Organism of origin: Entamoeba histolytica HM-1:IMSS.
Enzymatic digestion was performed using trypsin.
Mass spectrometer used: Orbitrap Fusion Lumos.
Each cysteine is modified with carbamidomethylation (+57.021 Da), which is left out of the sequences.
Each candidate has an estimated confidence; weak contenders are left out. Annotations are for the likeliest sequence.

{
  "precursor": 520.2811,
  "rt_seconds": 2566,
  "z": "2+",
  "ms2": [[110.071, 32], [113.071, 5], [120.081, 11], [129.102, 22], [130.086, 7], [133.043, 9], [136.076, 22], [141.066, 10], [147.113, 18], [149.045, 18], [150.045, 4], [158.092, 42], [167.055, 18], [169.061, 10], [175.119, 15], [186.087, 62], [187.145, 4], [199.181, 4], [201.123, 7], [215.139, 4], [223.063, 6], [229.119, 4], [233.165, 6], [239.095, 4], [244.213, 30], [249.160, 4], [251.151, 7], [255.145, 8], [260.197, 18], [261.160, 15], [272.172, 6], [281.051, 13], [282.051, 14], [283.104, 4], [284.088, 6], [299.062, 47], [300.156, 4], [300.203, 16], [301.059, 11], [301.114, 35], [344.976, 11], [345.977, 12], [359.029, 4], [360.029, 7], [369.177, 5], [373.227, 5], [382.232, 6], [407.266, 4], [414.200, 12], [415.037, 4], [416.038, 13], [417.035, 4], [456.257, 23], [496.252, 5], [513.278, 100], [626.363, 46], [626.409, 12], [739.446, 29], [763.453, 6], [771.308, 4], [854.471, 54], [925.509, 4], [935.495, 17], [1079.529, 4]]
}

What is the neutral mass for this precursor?
1038.548 Da, which is the difference m/z − 1.00728 multiplied by 2.

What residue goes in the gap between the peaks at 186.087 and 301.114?
Difference 115.027, in line with aspartate (D) (residue mass 115.027).

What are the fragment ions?
y1 +R (175.12), y2 +P (272.17), y4 +PS (456.26), y5 +G (513.28), y6 +L (626.36), y7 +L (739.45), y8 +D (854.47), y9 +A (925.51), b2 +NA (186.09), b3 +D (301.11), b4 +L (414.20), y2-NH3 (255.15), y5-NH3 (496.25), b2-NH3 (169.06), b3-H2O (283.10), b3-NH3 (284.09), a2 (158.09), internal-DL-CO (201.12), internal-DL (229.12), internal-ADL (300.16)

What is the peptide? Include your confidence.
NADLLGPSPR (99%)

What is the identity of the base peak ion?
m/z 513.278 is identified as y5, representing the last 5 residues (GPSPR), charge 1+.